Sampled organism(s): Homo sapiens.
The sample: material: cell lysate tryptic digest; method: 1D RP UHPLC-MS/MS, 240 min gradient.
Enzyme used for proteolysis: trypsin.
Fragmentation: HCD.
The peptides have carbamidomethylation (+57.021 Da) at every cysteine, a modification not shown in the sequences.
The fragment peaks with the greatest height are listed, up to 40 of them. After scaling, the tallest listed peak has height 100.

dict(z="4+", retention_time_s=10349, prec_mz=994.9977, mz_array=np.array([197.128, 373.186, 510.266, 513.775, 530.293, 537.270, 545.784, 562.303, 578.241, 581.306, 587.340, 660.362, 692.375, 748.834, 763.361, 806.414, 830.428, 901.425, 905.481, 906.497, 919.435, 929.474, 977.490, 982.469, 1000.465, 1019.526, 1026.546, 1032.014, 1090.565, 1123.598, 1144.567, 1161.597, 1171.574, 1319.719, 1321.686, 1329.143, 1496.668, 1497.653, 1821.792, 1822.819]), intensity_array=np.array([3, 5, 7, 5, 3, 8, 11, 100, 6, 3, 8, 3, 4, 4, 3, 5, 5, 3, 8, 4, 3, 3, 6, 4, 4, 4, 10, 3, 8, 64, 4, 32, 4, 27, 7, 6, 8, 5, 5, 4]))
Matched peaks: 587.340 [y5+] | 830.428 [y7+] | 1026.546 [y9+] | 513.775 [y9++] | 1123.598 [y10+] | 562.303 [y10++] | 1319.719 [y12+] | 660.362 [y12++] | 692.375 [b7+] | 806.414 [b8+] | 905.481 [b9+] | 1019.526 [b10+] | 510.266 [b10++] | 1090.565 [b11+] | 545.784 [b11++] | 1161.597 [b12+] | 581.306 [b12++] | 1171.574 [b22++] | 537.270 [b11-NH3++] | 1144.567 [b12-NH3+] | 982.469 [b19-NH3++] | 197.128 [int(PV)] | 373.186 [int(PFQ)]
Call: PLHSSGINVNAAPFQSMQTVFN(deam)MNAPVPPVNEPETLK 25% / PLHSSGINVNAAPFQSMQTVFNMNAPVPPVNEPETLK with an M+1 precursor 20% / PLHSSGINVNAAPFQSMQ(deam)TVFNMNAPVPPVNEPETLK 15% / PLHSSGINVNAAPFQ(deam)SMQTVFNMNAPVPPVNEPETLK 15%